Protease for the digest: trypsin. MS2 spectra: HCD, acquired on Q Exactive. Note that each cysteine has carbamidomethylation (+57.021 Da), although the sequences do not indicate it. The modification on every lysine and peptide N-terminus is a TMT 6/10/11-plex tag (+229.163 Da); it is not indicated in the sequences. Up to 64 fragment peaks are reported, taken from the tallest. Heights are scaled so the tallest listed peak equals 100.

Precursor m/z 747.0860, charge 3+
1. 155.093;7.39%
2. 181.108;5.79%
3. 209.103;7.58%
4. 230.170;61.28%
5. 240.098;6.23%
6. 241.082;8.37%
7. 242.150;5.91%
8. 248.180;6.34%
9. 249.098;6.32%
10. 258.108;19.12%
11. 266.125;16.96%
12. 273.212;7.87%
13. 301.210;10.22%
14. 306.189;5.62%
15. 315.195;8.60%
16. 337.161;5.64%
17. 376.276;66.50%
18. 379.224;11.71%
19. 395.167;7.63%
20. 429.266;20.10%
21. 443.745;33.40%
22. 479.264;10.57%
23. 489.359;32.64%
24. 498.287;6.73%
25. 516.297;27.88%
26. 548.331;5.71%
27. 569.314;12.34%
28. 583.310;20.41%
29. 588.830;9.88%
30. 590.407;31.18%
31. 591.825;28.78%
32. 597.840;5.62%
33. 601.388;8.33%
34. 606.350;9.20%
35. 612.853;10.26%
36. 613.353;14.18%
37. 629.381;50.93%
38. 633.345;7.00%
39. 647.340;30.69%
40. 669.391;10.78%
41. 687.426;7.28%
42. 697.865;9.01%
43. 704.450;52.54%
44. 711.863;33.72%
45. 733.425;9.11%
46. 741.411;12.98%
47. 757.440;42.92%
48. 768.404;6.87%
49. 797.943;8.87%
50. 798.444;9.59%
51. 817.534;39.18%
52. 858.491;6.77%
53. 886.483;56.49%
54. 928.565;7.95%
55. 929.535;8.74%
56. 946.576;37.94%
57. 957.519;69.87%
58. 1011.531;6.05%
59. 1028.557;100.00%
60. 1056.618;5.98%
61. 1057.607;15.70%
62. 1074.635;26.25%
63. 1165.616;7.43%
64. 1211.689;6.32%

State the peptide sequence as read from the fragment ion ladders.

The precursor, m/z 747.0860 with charge state 3+, has neutral mass 2238.236 Da.

y series, reading in from the C-terminus, initial value water plus a proton (19.018):
y1 376.276: +357.258 = K(+229.16)
y2 489.359: +113.083 = L/I
y3 590.407: +101.048 = T
y4 704.450: +114.043 = N
y5 817.534: +113.084 = L/I
y6 946.576: +129.042 = E
y7 1074.635: +128.059 = Q
y8 1211.689: +137.054 = H
Final y -> MH+: 1027.55 = an unassigned stretch

b series, read from the N-terminus, beginning at a proton (1.007):
b1 301.210: +300.203 = A with the terminal +229.16
b2 429.266: +128.056 = Q
b3 516.297: +87.031 = S
b4 629.381: +113.084 = L/I
b5 757.440: +128.059 = Q
b6 886.483: +129.043 = E
b7 957.519: +71.036 = A
b8 1028.557: +71.038 = A
b9 1165.616: +137.059 = H

Assigned peptide AQSLQEAAHQELNTLK, theoretical mass 2238.237 Da. The mass differences alone cannot distinguish L from I.

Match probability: 99%
Annotated peaks:
m/z 181.108: int. AH-CO
m/z 209.103: int. AH
m/z 230.170: whole tag
m/z 240.098: int. QE-H2O
m/z 242.150: int. LQ
m/z 258.108: int. QE
m/z 266.125: int. HQ
m/z 273.212: a1+
m/z 301.210: b1+
m/z 337.161: int. AHQ
m/z 376.276: y1+
m/z 395.167: int. HQE
m/z 429.266: b2+
m/z 489.359: y2+
m/z 498.287: b3-H2O+
m/z 516.297: b3+
m/z 583.310: b9++
m/z 590.407: y3+
m/z 597.840: y8-NH3++
m/z 601.388: a4+
m/z 606.350: y8++
m/z 629.381: b4+
m/z 647.340: b10++
m/z 687.426: y4-NH3+
m/z 704.450: y4+
m/z 711.863: b11++
m/z 741.411: p-NH3+++
m/z 757.440: b5+
m/z 768.404: b12++
m/z 817.534: y5+
m/z 858.491: a6+
m/z 886.483: b6+
m/z 928.565: y6-H2O+
m/z 946.576: y6+
m/z 957.519: b7+
m/z 1011.531: b8-NH3+
m/z 1028.557: b8+
m/z 1056.618: y7-H2O+
m/z 1057.607: y7-NH3+
m/z 1074.635: y7+
m/z 1165.616: b9+
m/z 1211.689: y8+